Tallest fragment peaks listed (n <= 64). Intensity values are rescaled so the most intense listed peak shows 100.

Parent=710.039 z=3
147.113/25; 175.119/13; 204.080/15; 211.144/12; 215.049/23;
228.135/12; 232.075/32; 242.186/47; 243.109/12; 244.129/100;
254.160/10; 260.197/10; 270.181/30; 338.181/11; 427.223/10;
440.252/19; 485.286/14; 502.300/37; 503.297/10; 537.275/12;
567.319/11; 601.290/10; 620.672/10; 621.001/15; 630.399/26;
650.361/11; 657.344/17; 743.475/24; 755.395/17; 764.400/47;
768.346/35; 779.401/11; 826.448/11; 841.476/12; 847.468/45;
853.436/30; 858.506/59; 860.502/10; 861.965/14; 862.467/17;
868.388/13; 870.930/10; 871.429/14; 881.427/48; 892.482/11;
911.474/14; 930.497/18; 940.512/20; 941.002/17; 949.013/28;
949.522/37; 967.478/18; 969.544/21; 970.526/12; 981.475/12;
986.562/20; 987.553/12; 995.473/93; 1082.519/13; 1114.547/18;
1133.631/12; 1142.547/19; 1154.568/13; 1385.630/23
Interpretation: AC[Carbamidomethyl]PRPEGLNFQDLKNQLK
Chance of being right: 99%
Modifications: carbamidomethylation on C2
Backbone bonds with an ion: 12 of 17
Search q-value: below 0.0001
Taxon: Homo sapiens
Stretches of unproven order: A1-C2, P3-G7
Identified fragments:
147.113 → y1
260.197 → y2
502.300 → y4
630.399 → y5
743.475 → y6
858.506 → y7
986.562 → y8
1133.631 → y9
567.319 → y9^2
949.013 → y16^2
232.075 → b2
768.346 → b7
881.427 → b8
995.473 → b9
1142.547 → b10
1385.630 → b12
870.930 → b15^2
242.186 → y2-H2O
841.476 → y7-NH3
969.544 → y8-NH3
940.512 → y16-NH3^2
204.080 → a2
853.436 → a8
967.478 → a9
1114.547 → a10
228.135 → internal-LN
243.109 → internal-NQ
254.160 → internal-PR
537.275 → internal-PRPEG
650.361 → internal-PRPEGL
871.429 → b15^2 M+1
949.522 → y16^2 M+1

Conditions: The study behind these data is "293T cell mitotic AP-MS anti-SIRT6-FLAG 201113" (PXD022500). The analysed material came from Homo sapiens. Sample conditions: strain: HEK293T; material: cells; treatment: paclitaxel (mitotic arrest); time: mitosis; medium: DMEM with 10% fetal bovine serum; extract: anti-FLAG immunoprecipitation, in-gel digest. The peptides result from digestion with trypsin. Instrument and fragmentation method: Q Exactive HF, HCD.